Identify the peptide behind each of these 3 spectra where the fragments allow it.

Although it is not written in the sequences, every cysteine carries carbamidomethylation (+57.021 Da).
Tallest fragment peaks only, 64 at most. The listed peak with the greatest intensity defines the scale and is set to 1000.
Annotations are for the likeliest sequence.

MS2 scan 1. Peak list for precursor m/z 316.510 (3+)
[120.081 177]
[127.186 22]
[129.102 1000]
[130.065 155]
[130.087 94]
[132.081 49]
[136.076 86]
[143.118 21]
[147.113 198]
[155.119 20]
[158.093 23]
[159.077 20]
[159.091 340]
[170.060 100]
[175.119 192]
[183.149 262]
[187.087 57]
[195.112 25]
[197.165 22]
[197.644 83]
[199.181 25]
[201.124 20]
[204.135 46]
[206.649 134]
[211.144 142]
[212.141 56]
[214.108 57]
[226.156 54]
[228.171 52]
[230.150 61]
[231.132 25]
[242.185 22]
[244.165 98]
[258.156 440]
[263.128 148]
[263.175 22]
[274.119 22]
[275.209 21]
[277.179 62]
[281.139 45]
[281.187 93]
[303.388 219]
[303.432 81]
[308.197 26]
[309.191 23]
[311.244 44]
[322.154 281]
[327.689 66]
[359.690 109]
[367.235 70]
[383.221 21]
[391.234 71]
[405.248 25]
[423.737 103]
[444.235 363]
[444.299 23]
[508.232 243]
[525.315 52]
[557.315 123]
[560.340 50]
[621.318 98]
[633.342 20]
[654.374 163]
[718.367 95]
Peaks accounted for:
175.119	y_1+
322.154	y_2+
508.232	y_3+
621.318	y_4+
718.367	y_5+
359.690	y_5++
423.737	y_6++
230.150	b_2+
158.093	y_1-NH3+
258.156	y_2-CH4SO+
444.235	y_3-CH4SO+
557.315	y_4-CH4SO+
654.374	y_5-CH4SO+
327.689	y_5-CH4SO++
212.141	b_2-H2O+
309.191	b_3-H2O+
525.315	int KPLW
159.091	W immonium
Call: TKPLWM(ox)R
Posterior probability: 0.99
Intensity explained: 41%; Bond coverage: 6 of 6; Protein's organism: Stylophora pistillata

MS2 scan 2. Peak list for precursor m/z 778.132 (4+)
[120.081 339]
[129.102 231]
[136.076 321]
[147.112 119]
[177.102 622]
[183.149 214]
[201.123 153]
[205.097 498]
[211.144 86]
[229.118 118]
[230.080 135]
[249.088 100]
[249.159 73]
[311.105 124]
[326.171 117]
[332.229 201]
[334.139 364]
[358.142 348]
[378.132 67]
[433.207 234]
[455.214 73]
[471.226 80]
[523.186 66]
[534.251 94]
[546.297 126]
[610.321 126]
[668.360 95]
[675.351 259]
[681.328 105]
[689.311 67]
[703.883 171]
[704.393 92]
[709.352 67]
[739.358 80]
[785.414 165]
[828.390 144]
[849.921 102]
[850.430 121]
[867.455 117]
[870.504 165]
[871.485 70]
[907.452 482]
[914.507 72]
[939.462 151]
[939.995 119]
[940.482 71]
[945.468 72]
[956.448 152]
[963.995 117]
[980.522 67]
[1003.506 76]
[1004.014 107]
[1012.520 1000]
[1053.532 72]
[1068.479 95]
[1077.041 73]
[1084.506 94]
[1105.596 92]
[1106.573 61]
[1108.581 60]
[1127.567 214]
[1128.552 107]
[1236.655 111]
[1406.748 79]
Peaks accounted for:
147.112	y_1+
332.229	y_3+
610.321	y_5+
739.358	y_6+
867.455	y_7+
980.522	y_8+
1108.581	y_9+
1236.655	y_10+
668.360	y_11++
1406.748	y_12+
703.883	y_12++
785.414	y_13++
907.452	y_15++
963.995	y_16++
1012.520	y_17++
675.351	y_17+++
1077.041	y_18++
1127.567	y_19++
205.097	b_2+
334.139	b_3+
433.207	b_4+
546.297	b_5+
709.352	b_6+
129.102	y_1-H2O+
850.430	y_7-NH3+
1003.506	y_17-H2O++
1004.014	y_17-NH3++
1068.479	b_9-H2O+
177.102	a_2+
183.149	int PI-CO
201.123	int EV-CO
211.144	int PI
229.118	int EV
249.088	int M(ox)T
311.105	int YM(ox)
326.171	int PID
378.132	int M(ox)TE
455.214	int EPID
689.311	int PIDEYA
120.081	F immonium
136.076	Y immonium
Call: GFEVLYM(ox)TEPIDEYAVQQLKEYDGKK
Posterior probability: 0.99
Intensity explained: 76%; Bond coverage: 21 of 25; Protein's organism: Stylophora pistillata

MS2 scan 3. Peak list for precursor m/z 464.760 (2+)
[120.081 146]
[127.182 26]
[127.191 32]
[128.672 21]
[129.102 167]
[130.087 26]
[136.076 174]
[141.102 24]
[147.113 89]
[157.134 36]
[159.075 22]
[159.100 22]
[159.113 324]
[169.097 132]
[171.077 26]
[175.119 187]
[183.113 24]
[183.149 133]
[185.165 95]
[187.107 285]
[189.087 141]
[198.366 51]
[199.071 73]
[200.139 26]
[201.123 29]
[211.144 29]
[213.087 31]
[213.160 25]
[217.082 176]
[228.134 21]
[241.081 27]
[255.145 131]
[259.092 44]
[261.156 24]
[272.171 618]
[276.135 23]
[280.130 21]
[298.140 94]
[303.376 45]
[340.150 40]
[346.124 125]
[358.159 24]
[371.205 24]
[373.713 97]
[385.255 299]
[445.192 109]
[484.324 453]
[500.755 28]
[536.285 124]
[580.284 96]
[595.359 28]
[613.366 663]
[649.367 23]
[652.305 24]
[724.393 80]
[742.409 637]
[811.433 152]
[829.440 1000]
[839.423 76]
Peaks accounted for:
175.119	y_1+
272.171	y_2+
385.255	y_3+
484.324	y_4+
613.366	y_5+
742.409	y_6+
829.440	y_7+
187.107	b_2+
445.192	b_4+
255.145	y_2-NH3+
595.359	y_5-H2O+
724.393	y_6-H2O+
811.433	y_7-H2O+
169.097	b_2-H2O+
298.140	b_3-H2O+
159.113	a_2+
183.149	int LP-CO
185.165	int VL-CO
189.087	int SE-CO
199.071	int SE-H2O
211.144	int LP
213.160	int VL
217.082	int SE
241.081	int EE-H2O
259.092	int EE
340.150	int EEV-H2O
346.124	int SEE
358.159	int EEV
Call: VSEEVLPR
Posterior probability: 0.50
Lower-ranked matches: VSEEVIPR 0.50

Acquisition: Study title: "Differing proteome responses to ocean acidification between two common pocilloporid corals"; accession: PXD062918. Sample from Stylophora pistillata. Tissue lysed in 5% SDS buffer with grinding and sonication, reduced (DTT), alkylated (IAA), ethanol-precipitated, digested with trypsin, C18 SPE desalted; label-free LC-MS/MS on Q Exactive HF (P. damicornis) and Orbitrap Fusion Lumos. Enzymatic digestion was performed using trypsin. Fragmentation technique: HCD.